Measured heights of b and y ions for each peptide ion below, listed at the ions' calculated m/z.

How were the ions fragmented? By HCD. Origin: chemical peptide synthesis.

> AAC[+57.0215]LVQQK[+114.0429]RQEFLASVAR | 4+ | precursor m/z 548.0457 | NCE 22
143.081;20 [b2+],
216.632;7 [y4++],
246.156;11 [y2+],
252.150;11 [y5++],
303.112;14 [b3+],
308.692;4 [y6++],
345.224;13 [y3+],
416.196;6 [b4+],
432.257;63 [y4+],
503.294;79 [y5+],
515.265;8 [b5+],
525.268;7 [b12+++],
558.973;8 [y13+++],
562.963;22 [b13+++],
586.642;10 [b14+++],
591.995;20 [y14+++],
616.378;17 [y6+],
629.690;33 [y15+++],
643.323;5 [b6+],
683.034;100 [y16+++],
706.713;25 [y17+++],
713.865;5 [b11++],
771.382;4 [b7+],
773.926;10 [y12++],
787.399;20 [b12++],
837.955;6 [y13++],
843.941;19 [b13++],
879.459;10 [b14++],
887.490;4 [y14++]

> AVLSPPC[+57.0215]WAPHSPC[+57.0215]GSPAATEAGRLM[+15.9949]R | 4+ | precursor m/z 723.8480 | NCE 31
171.113;49 [b2+],
175.119;6 [y1+],
284.197;26 [b3+],
371.229;17 [b4+],
530.589;13 [y15+++],
559.600;6 [y16+++],
594.811;4 [y11++],
637.637;4 [y18+++],
666.838;4 [y13++],
723.342;4 [y20+++],
746.853;4 [y14++],
776.686;4 [y21+++],
795.380;34 [y15++],
809.037;34 [y22+++],
809.369;57 [b15++],
820.051;36 [b24+++],
838.896;13 [y16++],
841.388;100 [y23+++],
870.398;26 [y24+++],
908.093;4 [y25+++],
955.952;34 [y18++],
991.470;9 [y19++],
1084.510;4 [y20++],
1213.052;6 [y22++]

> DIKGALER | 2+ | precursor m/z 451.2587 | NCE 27
175.119;7 [y1+],
229.118;6 [b2+],
304.162;1 [y2+],
337.203;86 [y6++],
393.745;53 [y7++],
414.235;2 [b4+],
417.246;4 [y3+],
485.272;1 [b5+],
488.283;7 [y4+],
545.304;100 [y5+],
673.399;44 [y6+]

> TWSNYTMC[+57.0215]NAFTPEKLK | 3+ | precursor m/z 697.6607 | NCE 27
147.113;20 [y1+],
260.197;9 [y2+],
288.134;37 [b2+],
388.292;3 [y3+],
604.311;6 [y10++],
614.387;26 [y5+],
669.831;9 [y11++],
715.435;17 [y6+],
720.355;17 [y12++],
801.886;11 [y13++],
858.908;11 [y14++],
862.503;11 [y7+],
902.424;100 [y15++],
933.540;6 [y8+],
995.464;3 [y16++],
1047.583;9 [y9+],
1207.614;9 [y10+],
1338.654;6 [y11+],
1439.702;3 [y12+]

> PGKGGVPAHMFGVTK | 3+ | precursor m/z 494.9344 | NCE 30
147.113;100 [y1+],
155.081;29 [b2+],
248.160;37 [y2+],
340.198;55 [b4+],
347.229;11 [y3+],
401.222;60 [b9++],
404.250;18 [y4+],
410.213;38 [y7++],
466.742;25 [b10++],
494.258;35 [y9++],
496.288;31 [b6+],
540.276;17 [b11++],
551.319;52 [y5+],
568.787;48 [b12++],
600.813;32 [y12++],
618.321;26 [b13++],
664.378;72 [b8+],
668.845;23 [b14++],
682.359;88 [y6+],
801.437;14 [b9+],
819.418;26 [y7+],
890.455;13 [y8+],
987.508;79 [y9+]

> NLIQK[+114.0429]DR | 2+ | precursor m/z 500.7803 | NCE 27
175.119;4 [y1+],
228.134;47 [b2+],
290.146;5 [y2+],
330.675;3 [y4++],
341.218;23 [b3+],
387.217;19 [y5++],
443.759;13 [y6++],
532.284;22 [y3+],
660.342;92 [y4+],
773.426;100 [y5+]

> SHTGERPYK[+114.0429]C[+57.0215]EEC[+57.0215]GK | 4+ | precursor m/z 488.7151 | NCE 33
147.113;8 [y1+],
204.134;19 [y2+],
225.098;100 [b2+],
326.146;12 [b3+],
334.659;7 [b6++],
364.165;45 [y3+],
391.644;5 [y6++],
464.717;16 [b8++],
493.208;34 [y4+],
622.250;36 [y5+],
782.281;33 [y6+],
785.343;12 [y11++],
813.854;11 [y12++]

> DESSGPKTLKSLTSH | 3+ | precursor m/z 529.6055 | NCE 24
156.077;20 [y1+],
243.109;3 [y2+],
245.077;33 [b2+],
332.109;6 [b3+],
336.687;5 [y6++],
344.156;4 [y3+],
393.229;1 [y7++],
457.241;4 [y4+],
522.272;3 [b10++],
544.273;19 [y5+],
556.327;7 [y10++],
565.788;2 [b11++],
584.838;15 [y11++],
628.354;30 [y12++],
671.870;100 [y13++],
672.367;66 [y6+],
716.370;4 [b14++],
802.358;2 [b8+],
886.499;1 [y8+],
915.442;6 [b9+]

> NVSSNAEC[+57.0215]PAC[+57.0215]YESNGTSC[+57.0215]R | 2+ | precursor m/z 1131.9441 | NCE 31
175.119;5 [y1+],
214.119;20 [b2+],
301.151;6 [b3+],
335.150;5 [y2+],
422.182;13 [y3+],
502.226;2 [b5+],
523.229;4 [y4+],
573.263;10 [b6+],
580.251;13 [y5+],
694.294;10 [y6+],
701.280;6 [y12++],
702.305;7 [b7+],
781.326;32 [y7+],
862.336;3 [b8+],
910.368;17 [y8+],
1073.432;22 [y9+],
1233.462;25 [y10+],
1304.499;10 [y11+],
1401.552;100 [y12+],
1561.583;35 [y13+],
1690.625;17 [y14+],
1761.662;5 [y15+],
1962.737;2 [y17+]

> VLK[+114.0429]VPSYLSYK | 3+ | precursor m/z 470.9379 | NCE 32
147.113;27 [y1+],
213.160;20 [b2+],
228.152;7 [b3++],
255.650;2 [y4++],
310.176;27 [y2+],
337.181;2 [y5++],
397.208;60 [y3+],
429.224;29 [y7++],
455.298;49 [b3+],
510.292;46 [y4+],
554.366;21 [b4+],
599.827;3 [y9++],
656.369;2 [y10++],
673.356;37 [y5+],
738.451;4 [b6+],
760.388;37 [y6+],
857.440;100 [y7+],
901.514;3 [b7+],
956.509;15 [y8+]

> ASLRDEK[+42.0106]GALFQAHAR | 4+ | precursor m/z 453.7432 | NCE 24
159.076;16 [b2+],
175.119;4 [y1+],
192.111;3 [y3++],
227.630;2 [y4++],
246.156;7 [y2+],
281.493;1 [y7+++],
291.659;5 [y5++],
305.172;1 [y8+++],
365.193;34 [y6++],
380.881;11 [y10+++],
383.215;16 [y3+],
421.735;42 [y7++],
423.895;2 [y11+++],
428.262;2 [b4+],
450.233;11 [b8++],
454.252;43 [y4+],
457.254;15 [y8++],
477.253;3 [b13+++],
485.764;94 [y9++],
514.271;26 [y13+++],
542.293;2 [b10++],
543.289;10 [b5+],
551.966;100 [y14+++],
570.817;9 [y10++],
580.976;91 [y15+++],
582.311;37 [y5+],
672.331;13 [b6+],
692.852;2 [y12++],
729.379;37 [y6+],
842.463;10 [y7+],
899.458;9 [b8+],
913.500;1 [y8+],
970.495;4 [b9+]

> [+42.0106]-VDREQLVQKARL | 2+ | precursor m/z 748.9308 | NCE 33
257.113;3 [b2+],
288.203;8 [y2+],
359.240;11 [y3+],
392.203;3 [b6++],
413.214;15 [b3+],
487.335;8 [y4+],
542.257;12 [b4+],
542.827;2 [y9++],
605.333;13 [b10++],
615.394;18 [y5+],
620.878;100 [y10++],
670.315;8 [b5+],
678.391;3 [y11++],
683.383;51 [b11++],
714.462;21 [y6+],
783.400;16 [b6+],
827.546;14 [y7+],
882.468;24 [b7+],
955.605;17 [y8+],
1010.527;22 [b8+],
1084.647;17 [y9+],
1138.621;10 [b9+],
1209.659;5 [b10+]